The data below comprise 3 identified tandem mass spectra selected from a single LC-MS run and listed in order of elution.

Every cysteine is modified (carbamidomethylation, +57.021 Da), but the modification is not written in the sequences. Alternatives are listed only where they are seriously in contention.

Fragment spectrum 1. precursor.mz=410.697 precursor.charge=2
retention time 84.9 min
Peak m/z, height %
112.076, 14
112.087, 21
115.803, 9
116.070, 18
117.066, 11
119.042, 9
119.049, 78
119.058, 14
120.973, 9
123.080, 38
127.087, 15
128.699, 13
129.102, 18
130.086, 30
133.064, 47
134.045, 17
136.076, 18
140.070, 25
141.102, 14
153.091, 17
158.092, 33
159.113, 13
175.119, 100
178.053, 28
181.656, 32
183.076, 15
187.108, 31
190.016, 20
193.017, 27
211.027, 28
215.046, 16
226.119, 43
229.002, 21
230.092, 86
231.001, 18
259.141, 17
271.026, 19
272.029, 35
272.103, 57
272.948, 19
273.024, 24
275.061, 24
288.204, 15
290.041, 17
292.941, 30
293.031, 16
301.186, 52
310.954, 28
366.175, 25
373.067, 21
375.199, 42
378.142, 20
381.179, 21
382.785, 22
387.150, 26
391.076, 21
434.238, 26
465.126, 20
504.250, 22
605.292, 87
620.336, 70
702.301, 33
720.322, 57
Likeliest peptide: VDTEAER selected as M+1
Confidence: 0.99
Close rivals: none
Fragment ions:
mz,ion
112.087,immonium R-NH3
158.092,y1-NH3
175.119,y1
187.108,a2
375.199,y3
504.250,y4
605.292,y5
702.301,y6-H2O
720.322,y6

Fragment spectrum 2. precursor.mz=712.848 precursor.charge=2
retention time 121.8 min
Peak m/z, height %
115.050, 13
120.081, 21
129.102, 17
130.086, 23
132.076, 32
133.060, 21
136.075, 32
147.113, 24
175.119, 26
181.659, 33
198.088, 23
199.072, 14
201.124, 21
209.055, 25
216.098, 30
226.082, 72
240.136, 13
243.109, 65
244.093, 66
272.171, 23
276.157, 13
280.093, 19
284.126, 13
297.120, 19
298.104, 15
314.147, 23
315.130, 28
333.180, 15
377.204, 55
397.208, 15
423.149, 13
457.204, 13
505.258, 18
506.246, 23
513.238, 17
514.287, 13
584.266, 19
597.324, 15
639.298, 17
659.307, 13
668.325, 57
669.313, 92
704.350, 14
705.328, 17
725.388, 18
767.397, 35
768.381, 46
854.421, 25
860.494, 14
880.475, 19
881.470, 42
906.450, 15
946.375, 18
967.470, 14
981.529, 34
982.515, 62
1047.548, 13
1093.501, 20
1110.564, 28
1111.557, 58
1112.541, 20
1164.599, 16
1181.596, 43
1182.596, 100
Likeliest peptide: NQAETLVYQ(deam)TEK
Confidence: 0.98
Close rivals: none
Fragment ions:
mz,ion
129.102,y1-H2O
130.086,y1-NH3
136.075,immonium Y
147.113,y1
226.082,b2-NH3
243.109,b2
276.157,y2
297.120,b3-NH3
314.147,b3
377.204,y3
506.246,y4
669.313,y5
768.381,y6
881.470,y7
982.515,y8
1111.557,y9
1182.596,y10

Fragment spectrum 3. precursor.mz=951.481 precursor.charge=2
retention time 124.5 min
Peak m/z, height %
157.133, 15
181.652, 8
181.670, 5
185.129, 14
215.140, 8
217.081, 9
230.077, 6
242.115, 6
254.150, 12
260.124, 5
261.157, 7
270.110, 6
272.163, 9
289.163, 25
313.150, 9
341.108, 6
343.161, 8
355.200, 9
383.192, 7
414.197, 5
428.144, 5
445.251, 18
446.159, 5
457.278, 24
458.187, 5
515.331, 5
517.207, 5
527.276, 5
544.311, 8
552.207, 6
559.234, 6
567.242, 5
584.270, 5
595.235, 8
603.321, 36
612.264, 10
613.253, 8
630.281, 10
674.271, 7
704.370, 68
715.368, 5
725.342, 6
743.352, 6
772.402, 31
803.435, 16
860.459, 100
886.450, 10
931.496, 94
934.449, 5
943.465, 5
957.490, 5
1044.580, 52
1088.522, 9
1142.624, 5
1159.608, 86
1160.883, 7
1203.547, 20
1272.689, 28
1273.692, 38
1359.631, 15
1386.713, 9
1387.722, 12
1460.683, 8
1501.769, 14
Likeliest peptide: LASENN(deam)IDLAGVTGTGVGGR
Confidence: 0.90
Close rivals: LASEN(deam)NIDLAGVTGTGVGGR (0.05)
The peaks do not settle the modification site.
Fragment ions (top candidate):
mz,ion
157.133,a2
185.129,b2
217.081,int SE
230.077,int NN(deam)
242.115,int TGT-H2O
254.150,b3-H2O
260.124,int TGT
272.163,b3
289.163,y3
343.161,int NN(deam)I
383.192,b4-H2O
445.251,y5
458.187,int NN(deam)ID
603.321,y7
612.264,b6-H2O
613.253,b6-NH3
630.281,b6
704.370,y8
715.368,a7
725.342,b7-H2O
743.352,b7
803.435,y9
860.459,y10
931.496,y11
1044.580,y12
1159.608,y13
1272.689,y14
1273.692,y14 isotope
1387.722,y15
1501.769,y16

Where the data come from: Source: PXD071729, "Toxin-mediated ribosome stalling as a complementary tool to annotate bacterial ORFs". The sample derives from Mycobacterium tuberculosis H37Rv. The study uses induction of the ribosome-stalling toxin VapC4 in Mycobacterium tuberculosis to find newly synthesized proteins and help annotate open reading frames. A vapC4 expression plasmid was induced (or not) with anhydrotetracycline in a parental strain and a vapBC4 deletion strain, and nascent proteins were labelled and enriched. Proteolysis: trypsin. MS used: Orbitrap Eclipse.